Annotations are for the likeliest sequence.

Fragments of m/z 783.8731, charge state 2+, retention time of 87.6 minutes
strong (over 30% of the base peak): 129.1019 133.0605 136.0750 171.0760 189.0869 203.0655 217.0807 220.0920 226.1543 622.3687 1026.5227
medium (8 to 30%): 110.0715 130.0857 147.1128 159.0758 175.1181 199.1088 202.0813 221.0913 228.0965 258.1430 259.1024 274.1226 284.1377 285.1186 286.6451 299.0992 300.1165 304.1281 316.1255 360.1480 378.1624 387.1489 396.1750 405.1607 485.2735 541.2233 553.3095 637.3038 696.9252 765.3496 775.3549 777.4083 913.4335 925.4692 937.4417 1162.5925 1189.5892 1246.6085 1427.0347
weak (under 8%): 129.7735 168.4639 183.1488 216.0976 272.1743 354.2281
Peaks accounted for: 133.0605: y1 +N, 220.0920: y2 +S, 378.1624: y4 +GT, 541.2233: y5 +Y, 937.4417: y8 +PWI, 1162.5925: y10 +PK, 217.0807: b2 +SE, 405.1607: b4 +TS, 913.4335: b8, 1026.5227: b9 +I, 1189.5892: b10 +Y, 1246.6085: b11 +G, 202.0813: y2-H2O, 203.0655: y2-NH3, 360.1480: y4-H2O, 300.1165: b3-H2O, 387.1489: b4-H2O, 189.0869: a2, 775.3549: precursor-NH3++, 159.0758: internal GT, 221.0913: internal YG, 226.1543: internal PK, 284.1377: internal PW, 622.3687: internal PKPWI, 136.0750: immonium Y
Top candidate: SETSPKPWIYGTSN (high, 99%)
Modifications: none
Calculated mass: 1565.7362 Da
Mass error: -2.9 ppm
Matched intensity: 65%
Cleavages seen: 9 of 13
From protein: Immunoglobulin kappa variable 4-53 (Igkv4-53, A0A0G2JFC6)
Order taken from the database: S1-E2, T3-S4, P5-K6, P7-W8

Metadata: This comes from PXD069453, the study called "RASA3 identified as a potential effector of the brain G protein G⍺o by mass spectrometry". Species: Mus musculus. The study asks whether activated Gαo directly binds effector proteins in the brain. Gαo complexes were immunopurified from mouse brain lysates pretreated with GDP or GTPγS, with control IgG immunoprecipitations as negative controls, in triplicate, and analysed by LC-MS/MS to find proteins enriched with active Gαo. Sample details: material: whole brain lysate immunoprecipitate; treatment: anti-Gαo IP, GTPγS; dose: 100 µM nucleotide; extract: gel plug in-gel tryptic digest. The digest was prepared with trypsin. Instrument: Q Exactive Plus; fragmentation: HCD.